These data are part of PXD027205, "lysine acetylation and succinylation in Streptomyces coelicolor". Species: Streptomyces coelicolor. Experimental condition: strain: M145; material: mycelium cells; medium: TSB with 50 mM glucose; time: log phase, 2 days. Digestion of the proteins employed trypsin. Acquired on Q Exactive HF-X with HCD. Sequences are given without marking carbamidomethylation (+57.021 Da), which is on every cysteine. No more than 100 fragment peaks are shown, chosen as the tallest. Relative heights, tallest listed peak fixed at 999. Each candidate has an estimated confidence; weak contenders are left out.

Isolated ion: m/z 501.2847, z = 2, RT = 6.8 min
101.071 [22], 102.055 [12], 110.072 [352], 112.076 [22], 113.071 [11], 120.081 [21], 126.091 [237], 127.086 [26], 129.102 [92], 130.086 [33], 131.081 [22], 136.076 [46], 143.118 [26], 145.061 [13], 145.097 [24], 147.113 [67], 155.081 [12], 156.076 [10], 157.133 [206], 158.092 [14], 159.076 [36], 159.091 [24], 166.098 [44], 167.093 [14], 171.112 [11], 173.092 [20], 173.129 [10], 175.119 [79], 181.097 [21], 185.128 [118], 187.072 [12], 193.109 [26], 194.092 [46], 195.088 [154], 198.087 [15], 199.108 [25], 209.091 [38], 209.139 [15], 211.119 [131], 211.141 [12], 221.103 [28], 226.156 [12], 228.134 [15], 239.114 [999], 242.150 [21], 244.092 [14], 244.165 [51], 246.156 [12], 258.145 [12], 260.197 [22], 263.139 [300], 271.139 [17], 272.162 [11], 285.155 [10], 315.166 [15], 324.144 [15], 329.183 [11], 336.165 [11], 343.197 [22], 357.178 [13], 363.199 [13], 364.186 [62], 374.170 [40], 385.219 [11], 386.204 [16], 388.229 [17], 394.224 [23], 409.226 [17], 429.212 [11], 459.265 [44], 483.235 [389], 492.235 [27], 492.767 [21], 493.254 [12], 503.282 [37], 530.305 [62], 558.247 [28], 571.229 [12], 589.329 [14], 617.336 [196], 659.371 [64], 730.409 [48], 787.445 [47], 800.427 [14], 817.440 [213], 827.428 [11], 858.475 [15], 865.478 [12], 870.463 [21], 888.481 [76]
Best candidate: IADLVK[Carbamyl]DGK
How sure: 40%
Alternatives: none
Assignments: 147.113 (y(1)) | 589.329 (y(5)) | 817.440 (y(7)) | 409.226 (y(7)++) | 888.481 (y(8)) | 185.128 (b(2)) | 129.102 (y(1)-H2O) | 130.086 (y(1)-NH3) | 343.197 (y(6)-NH3++) | 870.463 (y(8)-H2O) | 157.133 (a(2)) | 272.162 (a(3)) | 492.767 (precursor-NH3++)